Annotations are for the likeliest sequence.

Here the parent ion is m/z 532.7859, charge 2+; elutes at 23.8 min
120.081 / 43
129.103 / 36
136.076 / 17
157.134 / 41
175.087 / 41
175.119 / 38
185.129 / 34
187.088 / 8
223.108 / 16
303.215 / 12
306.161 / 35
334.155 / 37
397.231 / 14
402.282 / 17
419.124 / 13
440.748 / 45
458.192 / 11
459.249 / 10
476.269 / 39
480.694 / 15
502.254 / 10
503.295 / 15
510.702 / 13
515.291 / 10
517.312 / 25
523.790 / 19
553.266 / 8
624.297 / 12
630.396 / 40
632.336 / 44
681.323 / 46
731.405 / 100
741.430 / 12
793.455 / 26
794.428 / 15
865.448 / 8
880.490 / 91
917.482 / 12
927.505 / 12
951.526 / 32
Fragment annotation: y1 +R = 175.119; y2 +K = 303.215; y4 +AE = 503.295; y5 +E = 632.336; y6 +V = 731.405; y7 +W = 917.482; y7^2 = 459.249; b2 +FW = 334.155; a2 = 306.161; F immonium = 120.081
Leading candidate: FWVEAEKR
Match confidence: 90%
PTMs: none; Chemical formula: C50H73N13O13; Matched intensity: 32%; Precursor neutral mass: 1063.557 Da

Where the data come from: The peptides come from proteins digested with trypsin. Data were collected with HCD fragmentation on LTQ Orbitrap Elite.